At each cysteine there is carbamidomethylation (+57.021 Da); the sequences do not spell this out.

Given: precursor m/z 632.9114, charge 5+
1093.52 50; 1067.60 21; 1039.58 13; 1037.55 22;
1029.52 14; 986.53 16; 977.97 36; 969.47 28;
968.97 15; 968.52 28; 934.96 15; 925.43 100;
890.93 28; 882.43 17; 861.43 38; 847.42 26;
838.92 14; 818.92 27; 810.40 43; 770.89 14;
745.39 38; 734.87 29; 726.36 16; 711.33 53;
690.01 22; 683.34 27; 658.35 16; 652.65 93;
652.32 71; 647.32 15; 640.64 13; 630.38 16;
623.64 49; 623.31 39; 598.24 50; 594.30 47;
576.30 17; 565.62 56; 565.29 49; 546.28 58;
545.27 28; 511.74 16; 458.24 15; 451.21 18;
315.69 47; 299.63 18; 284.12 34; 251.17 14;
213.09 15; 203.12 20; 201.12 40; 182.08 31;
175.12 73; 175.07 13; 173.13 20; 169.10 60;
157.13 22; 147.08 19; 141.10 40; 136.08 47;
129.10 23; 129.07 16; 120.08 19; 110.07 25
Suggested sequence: RYMM(ox)IVDPAISSSGPAGSYRPYDEGLRR
Confidence: 85%
Runners-up: RYM(ox)MIVDPAISSSGPAGSYRPYDEGLRR - 10%
PTMs: oxidation on M4
Monoisotopic mass: 3159.5230 Da
Error: -0.7 ppm
Bonds covered: 17 of 27
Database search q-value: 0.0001
Protein: Lysosomal alpha-glucosidase (GAA, P10253)
Location: 437-464
Measured neutral mass: 3159.521 Da
Order not fixed by the main ion series: R1-M3, P15-A16, G17-Y22, G25-R27
Annotated peaks under the best match:
1093.52 50 = b9; 1067.60 21 = unassigned; 1039.58 13 = unassigned; 1037.55 22 = unassigned;
1029.52 14 = b9-64; 986.53 16 = unassigned; 977.97 36 = y18^2; 969.47 28 = y18-17^2;
968.97 15 = y18-18^2; 968.52 28 = unassigned; 934.96 15 = unassigned; 925.43 100 = b7;
890.93 28 = y16^2; 882.43 17 = y16-17^2; 861.43 38 = b7-64; 847.42 26 = y15^2;
838.92 14 = y15-17^2; 818.92 27 = y14^2; 810.40 43 = b6; 770.89 14 = unassigned;
745.39 38 = y6; 734.87 29 = y12^2; 726.36 16 = y12-17^2; 711.33 53 = b5;
690.01 22 = y19^3; 683.34 27 = a5; 658.35 16 = unassigned; 652.65 93 = y18^3+i;
652.32 71 = y18^3; 647.32 15 = b11^2; 640.64 13 = unassigned; 630.38 16 = y5;
623.64 49 = y17^3+i; 623.31 39 = y17^3; 598.24 50 = b4; 594.30 47 = y16^3;
576.30 17 = unassigned; 565.62 56 = y15^3+i; 565.29 49 = y15^3; 546.28 58 = y14^3;
545.27 28 = unassigned; 511.74 16 = b8^2; 458.24 15 = unassigned; 451.21 18 = b3;
315.69 47 = y5^2; 299.63 18 = b4^2; 284.12 34 = internal DPA; 251.17 14 = y4^2;
213.09 15 = internal DP; 203.12 20 = unassigned; 201.12 40 = internal IS; 182.08 31 = unassigned;
175.12 73 = y1; 175.07 13 = internal SS; 173.13 20 = internal IS-28; 169.10 60 = internal PA;
157.13 22 = unassigned; 147.08 19 = internal SS-28; 141.10 40 = internal PA-28; 136.08 47 = Imm-Y;
129.10 23 = unassigned; 129.07 16 = internal AG; 120.08 19 = unassigned; 110.07 25 = unassigned

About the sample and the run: The sample comes from Homo sapiens. Sample details: material: urine; method: Orbitrap Exploris 480, FAIMS 3 compensation voltages, 180 min gradient. Enzyme used for proteolysis: trypsin. Frag. method: HCD.